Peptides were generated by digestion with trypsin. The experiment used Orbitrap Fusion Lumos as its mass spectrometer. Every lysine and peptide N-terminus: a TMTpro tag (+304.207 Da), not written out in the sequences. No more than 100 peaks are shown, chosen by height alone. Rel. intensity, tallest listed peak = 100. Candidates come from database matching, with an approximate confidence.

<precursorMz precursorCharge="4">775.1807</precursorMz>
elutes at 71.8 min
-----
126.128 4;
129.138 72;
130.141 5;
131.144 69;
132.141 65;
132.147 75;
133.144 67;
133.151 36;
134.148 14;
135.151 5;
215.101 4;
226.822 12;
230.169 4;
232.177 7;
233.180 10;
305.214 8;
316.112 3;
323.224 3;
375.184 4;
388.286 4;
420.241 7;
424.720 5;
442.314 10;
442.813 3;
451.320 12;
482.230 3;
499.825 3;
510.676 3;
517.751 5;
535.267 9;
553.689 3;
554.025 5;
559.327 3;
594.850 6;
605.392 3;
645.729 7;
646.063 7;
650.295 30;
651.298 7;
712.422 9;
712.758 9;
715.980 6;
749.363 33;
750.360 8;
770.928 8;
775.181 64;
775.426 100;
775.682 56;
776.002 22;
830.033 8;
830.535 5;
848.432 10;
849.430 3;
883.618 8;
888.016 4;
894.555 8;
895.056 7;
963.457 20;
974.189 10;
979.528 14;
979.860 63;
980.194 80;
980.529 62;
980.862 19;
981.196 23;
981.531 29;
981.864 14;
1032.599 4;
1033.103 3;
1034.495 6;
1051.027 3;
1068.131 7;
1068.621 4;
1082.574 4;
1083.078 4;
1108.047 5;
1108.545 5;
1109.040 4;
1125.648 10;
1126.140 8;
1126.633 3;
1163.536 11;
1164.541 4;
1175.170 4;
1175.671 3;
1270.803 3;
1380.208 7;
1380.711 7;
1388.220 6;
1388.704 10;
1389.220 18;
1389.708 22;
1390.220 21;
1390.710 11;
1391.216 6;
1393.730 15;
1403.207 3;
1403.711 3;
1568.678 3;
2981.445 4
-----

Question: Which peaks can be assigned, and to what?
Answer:
ion	m/z
y1	451.32
y2	883.62
y2++	442.31
y3++	499.83
y4++	715.98
y5+++	510.68
y6++	830.03
y6+++	553.69
y7++	894.56
y8+++	645.73
y10++	1068.13
y10+++	712.42
y11++	1125.65
y12++	1175.17
b1	420.24
b2	535.27
b3	650.30
b4	749.36
b5	848.43
b6	963.46
b7	1034.50
b8	1163.54
b11	1568.68
b14++	1108.05
precursor-NH3++++	770.93
precursor++++	775.18
internal DV	215.10
internal DAE	316.11
intact tag	305.21
reporter	126.13
reporter	129.14
reporter	130.14
reporter	131.14
reporter	132.14
reporter	132.15
reporter	133.14
reporter	133.15
reporter	134.15
reporter	135.15
y2++ isotope	442.81
y6+++ isotope	554.03
y8+++ isotope	646.06
b3 isotope	651.30
y10+++ isotope	712.76
b4 isotope	750.36
precursor++++ isotope	775.43
precursor++++ 2nd isotope	775.68
y6++ isotope	830.54
b5 isotope	849.43
y7++ isotope	895.06
b14++ isotope	1108.55
b14++ 2nd isotope	1109.04
y11++ isotope	1126.14
y11++ 2nd isotope	1126.63
b8 isotope	1164.54
y12++ isotope	1175.67

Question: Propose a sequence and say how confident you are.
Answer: DDDVVDAEFEEVKDKK - firm